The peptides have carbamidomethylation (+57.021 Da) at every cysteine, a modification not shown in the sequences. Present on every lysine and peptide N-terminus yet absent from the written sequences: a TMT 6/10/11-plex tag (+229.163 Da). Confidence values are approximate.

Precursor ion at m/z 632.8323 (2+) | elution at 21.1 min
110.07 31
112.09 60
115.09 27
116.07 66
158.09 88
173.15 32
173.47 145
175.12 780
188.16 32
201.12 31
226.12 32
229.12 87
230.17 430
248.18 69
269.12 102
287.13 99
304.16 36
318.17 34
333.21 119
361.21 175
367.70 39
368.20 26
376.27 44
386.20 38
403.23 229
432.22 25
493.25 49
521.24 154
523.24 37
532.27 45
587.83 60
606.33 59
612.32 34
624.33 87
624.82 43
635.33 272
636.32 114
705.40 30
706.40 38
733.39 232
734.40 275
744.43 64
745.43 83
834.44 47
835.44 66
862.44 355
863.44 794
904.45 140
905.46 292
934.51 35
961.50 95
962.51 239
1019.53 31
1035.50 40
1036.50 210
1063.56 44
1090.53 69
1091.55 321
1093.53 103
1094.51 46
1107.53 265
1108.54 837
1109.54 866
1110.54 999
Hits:
1. MCLVEVER 0.99
Calculated monoisotopic mass: 1263.6518 Da | Error: -1.4 ppm | Matched intensity: 32% | Bond coverage: 6 of 7 | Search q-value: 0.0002 | Protein match: NADH-ubiquinone oxidoreductase 78 kDa subunit, mitochondrial (CTHT_0005960, G0RYA1) | Residues: 87-94 | Protein's organism: Chaetomium thermophilum | Residues whose order the peaks leave open: L3-V4
Assignments:
110.07 31 none
112.09 60 imm. R-NH3
115.09 27 none
116.07 66 none
158.09 88 y1-NH3
173.15 32 none
173.47 145 none
175.12 780 y1
188.16 32 none
201.12 31 none
226.12 32 none
229.12 87 none
230.17 430 intact tag
248.18 69 none
269.12 102 none
287.13 99 y2-NH3
304.16 36 y2
318.17 34 none
333.21 119 a1
361.21 175 b1
367.70 39 none
368.20 26 none
376.27 44 none
386.20 38 y3-NH3
403.23 229 y3
432.22 25 none
493.25 49 a2
521.24 154 b2
523.24 37 none
532.27 45 y4
587.83 60 none
606.33 59 a3
612.32 34 none
624.33 87 none
624.82 43 none
635.33 272 none
636.32 114 none
705.40 30 a4
706.40 38 none
733.39 232 b4
734.40 275 none
744.43 64 y6
745.43 83 none
834.44 47 a5
835.44 66 none
862.44 355 b5
863.44 794 none
904.45 140 y7
905.46 292 none
934.51 35 none
961.50 95 b6
962.51 239 none
1019.53 31 none
1035.50 40 none
1036.50 210 none
1063.56 44 none
1090.53 69 none
1091.55 321 none
1093.53 103 none
1094.51 46 none
1107.53 265 none
1108.54 837 none
1109.54 866 none
1110.54 999 none

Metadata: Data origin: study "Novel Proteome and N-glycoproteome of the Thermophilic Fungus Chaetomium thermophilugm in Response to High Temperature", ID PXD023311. Sample origin: Thermochaetoides thermophila. Sample details: strain: CGMCC 3.17990; material: mycelium; medium: CCM medium; time: 3 days growth; temperature: 30, 50 and 55 °C mixed in one TMT set; fraction: 15. Digestion protease: trypsin. Fragmentation by HCD; spectra measured on Q Exactive Plus.